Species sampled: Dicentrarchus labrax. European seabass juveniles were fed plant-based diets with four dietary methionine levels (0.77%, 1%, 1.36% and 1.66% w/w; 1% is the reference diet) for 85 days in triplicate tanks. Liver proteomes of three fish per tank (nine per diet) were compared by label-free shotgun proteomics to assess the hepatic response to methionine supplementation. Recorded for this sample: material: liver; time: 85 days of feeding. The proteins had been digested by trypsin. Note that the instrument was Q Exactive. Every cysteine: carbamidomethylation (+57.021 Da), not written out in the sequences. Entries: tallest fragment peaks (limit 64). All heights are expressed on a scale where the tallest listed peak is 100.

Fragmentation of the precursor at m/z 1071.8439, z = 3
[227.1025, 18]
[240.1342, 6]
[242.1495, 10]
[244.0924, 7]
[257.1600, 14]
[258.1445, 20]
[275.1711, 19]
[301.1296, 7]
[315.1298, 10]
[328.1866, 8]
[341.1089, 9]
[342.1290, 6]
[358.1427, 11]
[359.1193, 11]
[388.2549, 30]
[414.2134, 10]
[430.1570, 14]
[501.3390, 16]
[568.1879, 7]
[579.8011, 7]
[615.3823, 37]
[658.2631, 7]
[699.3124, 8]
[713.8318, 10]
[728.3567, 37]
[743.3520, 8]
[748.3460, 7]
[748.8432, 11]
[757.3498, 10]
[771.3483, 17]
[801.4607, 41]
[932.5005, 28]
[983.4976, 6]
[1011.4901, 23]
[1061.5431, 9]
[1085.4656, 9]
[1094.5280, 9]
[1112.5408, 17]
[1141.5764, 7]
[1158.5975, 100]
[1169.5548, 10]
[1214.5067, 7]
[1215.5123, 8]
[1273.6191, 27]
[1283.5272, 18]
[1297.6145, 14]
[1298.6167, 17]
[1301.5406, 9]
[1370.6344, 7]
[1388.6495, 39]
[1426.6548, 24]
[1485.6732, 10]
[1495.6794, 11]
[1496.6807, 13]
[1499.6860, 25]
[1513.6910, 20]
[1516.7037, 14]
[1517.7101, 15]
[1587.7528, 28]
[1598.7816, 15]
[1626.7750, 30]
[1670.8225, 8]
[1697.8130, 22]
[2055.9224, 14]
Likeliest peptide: IVDEDRPWTGQESLAQDDPEMWNLLQK [high]
Modified residues: none
Backbone bonds with an ion: 20 of 26
From protein: Serine hydroxymethyltransferase (SHMT2, E6ZF77)
Position in protein: 46-72
Taxon: Dicentrarchus labrax
Precursor neutral mass: 3212.510 Da
Fragment matches:
y2	275.1711
y3	388.2549
y4	501.3390
y5	615.3823
y6	801.4607
y7	932.5005
y8	1061.5431
y9	1158.5975
y9 2+	579.8011
y10	1273.6191
y11	1388.6495
y12	1516.7037
y13	1587.7528
b3	328.1866
b6	728.3567
b8	1011.4901
b9	1112.5408
b10	1169.5548
b11	1297.6145
b12	1426.6548
b12 2+	713.8318
b13	1513.6910
b13 2+	757.3498
b14	1626.7750
b15	1697.8130
b18	2055.9224
y2-H2O	257.1600
y2-NH3	258.1445
y9-NH3	1141.5764
y11-H2O	1370.6344
y12-NH3	1499.6860
b9-H2O	1094.5280
b13-H2O	1495.6794
b13-H2O 2+	748.3460
a8	983.4976
a14	1598.7816
internal PE	227.1025
internal LQ	242.1495
internal QD	244.0924
internal WN	301.1296
internal GQE	315.1298
internal DPE	342.1290
internal PEM	358.1427
internal QDD	359.1193
internal WNL	414.2134
internal AQDD	430.1570
internal PEMWN	658.2631
internal PWTGQE	699.3124
internal PEMWNL	771.3483
b13-H2O 2+ isotope	748.8432
b11 isotope	1298.6167
b13-H2O isotope	1496.6807
y12 isotope	1517.7101